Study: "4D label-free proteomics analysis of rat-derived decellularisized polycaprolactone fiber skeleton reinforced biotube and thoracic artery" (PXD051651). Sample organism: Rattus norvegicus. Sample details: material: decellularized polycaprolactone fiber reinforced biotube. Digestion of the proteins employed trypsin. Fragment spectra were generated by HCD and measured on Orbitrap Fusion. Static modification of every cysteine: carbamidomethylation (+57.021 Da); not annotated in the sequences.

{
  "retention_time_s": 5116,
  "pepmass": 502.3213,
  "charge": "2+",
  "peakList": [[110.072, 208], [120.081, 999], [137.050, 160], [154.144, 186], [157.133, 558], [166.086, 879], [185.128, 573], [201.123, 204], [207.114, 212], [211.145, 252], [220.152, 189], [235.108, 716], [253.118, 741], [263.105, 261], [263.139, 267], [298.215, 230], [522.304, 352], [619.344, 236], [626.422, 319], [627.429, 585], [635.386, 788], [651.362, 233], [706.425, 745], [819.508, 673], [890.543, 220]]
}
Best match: LALALFSLR 0.90
Chemical formula: C48H82N12O11
Theoretical neutral mass: 1002.6226 Da
Mass error: +5.4 ppm
Explained intensity: 58%
Observed mass: 1002.628 Da
Order not shown by the fragments: F6-R9
Peak identities:
120.081	imm. F
157.133	a2
185.128	b2
201.123	SL internal
207.114	FS-28 internal
235.108	FS internal
298.215	b3
522.304	y4
635.386	y5
706.425	y6
819.508	y7
890.543	y8